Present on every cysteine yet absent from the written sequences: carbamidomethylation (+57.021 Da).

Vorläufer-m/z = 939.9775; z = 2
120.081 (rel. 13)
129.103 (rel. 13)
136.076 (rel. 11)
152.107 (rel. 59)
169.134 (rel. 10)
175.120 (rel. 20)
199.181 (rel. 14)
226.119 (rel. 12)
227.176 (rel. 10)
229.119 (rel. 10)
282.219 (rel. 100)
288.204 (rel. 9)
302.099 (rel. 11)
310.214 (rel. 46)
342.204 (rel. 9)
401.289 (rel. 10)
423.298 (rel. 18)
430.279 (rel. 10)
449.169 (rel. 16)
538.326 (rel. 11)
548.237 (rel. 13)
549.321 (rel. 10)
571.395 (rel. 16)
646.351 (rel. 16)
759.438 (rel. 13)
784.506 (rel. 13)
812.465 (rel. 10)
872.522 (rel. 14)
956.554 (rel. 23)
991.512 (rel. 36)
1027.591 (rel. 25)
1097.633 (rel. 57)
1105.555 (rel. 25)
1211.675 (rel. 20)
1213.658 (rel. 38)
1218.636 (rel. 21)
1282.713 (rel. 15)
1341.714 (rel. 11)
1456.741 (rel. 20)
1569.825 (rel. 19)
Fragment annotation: [(991.51, "y8"), (1105.56, "y9"), (1218.64, "y10"), (229.12, "b2"), (129.10, "y1-H2O"), (120.08, "imm(F)")]
Best match: IDGEFVINPTFEQLEK [90%]
Modifications: none
Calculated mass: 1877.9411 Da
Error: -0.3 ppm
Matched intensity: 14%
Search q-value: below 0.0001
Neutral mass: 1877.940 Da

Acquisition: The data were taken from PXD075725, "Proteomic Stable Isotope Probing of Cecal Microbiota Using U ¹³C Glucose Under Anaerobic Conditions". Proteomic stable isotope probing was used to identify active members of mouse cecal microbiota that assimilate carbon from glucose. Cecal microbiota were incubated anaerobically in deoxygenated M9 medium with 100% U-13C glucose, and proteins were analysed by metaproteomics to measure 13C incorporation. Recorded for this sample: organism: mouse cecal microbiota; treatment: 100% U-13C glucose labelling; medium: deoxygenated M9 medium with 0.3 g/L sodium thioglycolate; setting: anaerobic incubation. Enzyme: trypsin. The instrument was Orbitrap Fusion Lumos, and the fragmentation method was HCD.